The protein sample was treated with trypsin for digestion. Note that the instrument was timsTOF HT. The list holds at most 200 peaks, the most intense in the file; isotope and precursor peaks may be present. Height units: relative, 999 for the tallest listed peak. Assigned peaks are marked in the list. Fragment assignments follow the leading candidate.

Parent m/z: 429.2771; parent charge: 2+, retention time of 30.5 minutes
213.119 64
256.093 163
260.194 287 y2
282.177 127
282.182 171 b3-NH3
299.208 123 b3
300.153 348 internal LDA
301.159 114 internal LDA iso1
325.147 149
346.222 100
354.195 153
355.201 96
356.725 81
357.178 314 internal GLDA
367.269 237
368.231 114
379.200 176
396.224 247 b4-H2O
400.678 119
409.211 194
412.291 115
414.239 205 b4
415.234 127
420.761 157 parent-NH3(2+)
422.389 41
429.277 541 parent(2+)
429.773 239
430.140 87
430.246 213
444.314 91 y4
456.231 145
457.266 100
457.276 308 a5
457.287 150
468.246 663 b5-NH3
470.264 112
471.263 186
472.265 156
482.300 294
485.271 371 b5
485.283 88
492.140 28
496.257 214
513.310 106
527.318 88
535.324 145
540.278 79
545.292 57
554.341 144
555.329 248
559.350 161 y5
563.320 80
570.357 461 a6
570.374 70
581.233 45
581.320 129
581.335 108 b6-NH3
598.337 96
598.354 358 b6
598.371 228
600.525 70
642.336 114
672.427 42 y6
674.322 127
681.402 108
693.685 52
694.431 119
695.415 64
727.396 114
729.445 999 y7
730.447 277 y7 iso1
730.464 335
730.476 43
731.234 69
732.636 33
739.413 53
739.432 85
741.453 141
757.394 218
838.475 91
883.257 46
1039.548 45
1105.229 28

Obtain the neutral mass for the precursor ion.
Multiplying (m/z − 1.00728) by 2 gives a neutral mass of 856.540 Da.

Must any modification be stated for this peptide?
No modification to report.

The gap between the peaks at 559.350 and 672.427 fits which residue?
The two peaks differ by 113.077; this matches leucine or isoleucine (L/I), residue mass 113.084.

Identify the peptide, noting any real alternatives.
KGLDAIIK
Reliability: 99%
Not ruled out: none

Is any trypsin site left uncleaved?
Missed sites: 1, after K1.